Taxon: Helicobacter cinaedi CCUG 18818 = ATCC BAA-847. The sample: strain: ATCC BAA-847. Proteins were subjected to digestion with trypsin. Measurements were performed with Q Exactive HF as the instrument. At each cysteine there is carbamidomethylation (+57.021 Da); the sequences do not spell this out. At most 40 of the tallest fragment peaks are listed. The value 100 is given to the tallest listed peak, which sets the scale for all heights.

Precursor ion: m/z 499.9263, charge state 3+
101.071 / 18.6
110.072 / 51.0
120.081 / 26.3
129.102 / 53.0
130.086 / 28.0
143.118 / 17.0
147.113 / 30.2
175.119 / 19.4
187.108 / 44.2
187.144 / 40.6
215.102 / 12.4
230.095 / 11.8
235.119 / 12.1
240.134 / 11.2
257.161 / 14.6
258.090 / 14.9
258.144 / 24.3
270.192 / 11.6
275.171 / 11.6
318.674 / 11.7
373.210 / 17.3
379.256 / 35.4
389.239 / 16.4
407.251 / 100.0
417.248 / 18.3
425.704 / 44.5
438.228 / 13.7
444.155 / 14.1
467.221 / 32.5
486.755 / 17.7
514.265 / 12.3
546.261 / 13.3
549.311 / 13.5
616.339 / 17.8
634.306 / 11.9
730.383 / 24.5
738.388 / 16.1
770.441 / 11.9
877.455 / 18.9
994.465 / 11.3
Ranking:
  RLHPCADM[+15.9949]LLQK - 0.99
Mods: oxidation on M8
Calculated monoisotopic mass: 1496.7592 Da
Precursor mass error: -1.4 ppm
Backbone bonds with an ion: 6 of 11
Protein: Polyamine aminopropyltransferase (speE, A0AAI8MMQ6)
Residues: 216-227
Taxon: Helicobacter cinaedi
Observed mass: 1496.757 Da
Residues the ladder does not order: R1-L2, C5-D7, M8-L10
Identified fragments:
147.113  y1
275.171  y2
994.465  y8
546.261  y9 2+
270.192  b2
407.251  b3
425.704  b7 2+
129.102  y1-H2O
130.086  y1-NH3
257.161  y2-H2O
258.144  y2-NH3
770.441  y7-CH4SO
514.265  y9-CH4SO 2+
389.239  b3-H2O
379.256  a3
230.095  int PC-CO
235.119  int HP
258.090  int PC
444.155  int PCAD
101.071  imm(Q)
110.072  imm(H)
Likely co-fragmented peptide: QEVQHFNAQIER (3+, m/z 500.25): y1 175.119, y3 417.248, y5 616.339, y6 730.383, y7 877.455